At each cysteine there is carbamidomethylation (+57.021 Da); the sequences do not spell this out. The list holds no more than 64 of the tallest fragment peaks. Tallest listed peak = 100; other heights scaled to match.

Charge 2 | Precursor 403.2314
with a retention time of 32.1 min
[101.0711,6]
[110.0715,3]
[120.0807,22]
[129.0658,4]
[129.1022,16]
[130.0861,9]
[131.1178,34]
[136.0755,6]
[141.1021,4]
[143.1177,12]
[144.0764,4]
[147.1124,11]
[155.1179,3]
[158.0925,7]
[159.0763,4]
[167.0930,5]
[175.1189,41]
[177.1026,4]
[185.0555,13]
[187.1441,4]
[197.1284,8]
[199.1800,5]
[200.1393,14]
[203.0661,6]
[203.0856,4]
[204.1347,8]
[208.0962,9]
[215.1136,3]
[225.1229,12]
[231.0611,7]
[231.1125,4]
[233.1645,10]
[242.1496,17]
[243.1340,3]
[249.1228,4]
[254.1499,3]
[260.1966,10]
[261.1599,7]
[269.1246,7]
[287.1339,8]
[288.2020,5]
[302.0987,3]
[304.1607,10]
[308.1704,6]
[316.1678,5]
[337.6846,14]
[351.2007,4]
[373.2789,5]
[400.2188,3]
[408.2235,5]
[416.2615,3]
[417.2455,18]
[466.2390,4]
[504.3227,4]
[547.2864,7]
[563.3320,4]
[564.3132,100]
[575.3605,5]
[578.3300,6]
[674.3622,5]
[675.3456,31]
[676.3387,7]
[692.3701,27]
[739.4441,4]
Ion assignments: {"y1": 175.1189, "y6-NH3": 675.3456, "y6": 692.3701, "imm(F)": 120.0807, "VAA internal": 242.1496, "y6-H2O 2+": 337.6846, "b2-H2O": 225.1229, "y1-NH3": 158.0925, "y6-H2O": 674.3622, "y5": 563.3320, "b2": 243.1340, "y4": 416.2615}
Plausible peptides: {"LEFVAAR": "tentative", "LEAFIGR": "speculative"}
Observed mass: 804.448 Da

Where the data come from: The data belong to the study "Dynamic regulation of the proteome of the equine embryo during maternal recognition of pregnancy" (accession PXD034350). In terms of species, the sample is from Equus caballus. Sample conditions: material: embryo (conceptus). Protease: trypsin. Measured on Q Exactive HF (HCD).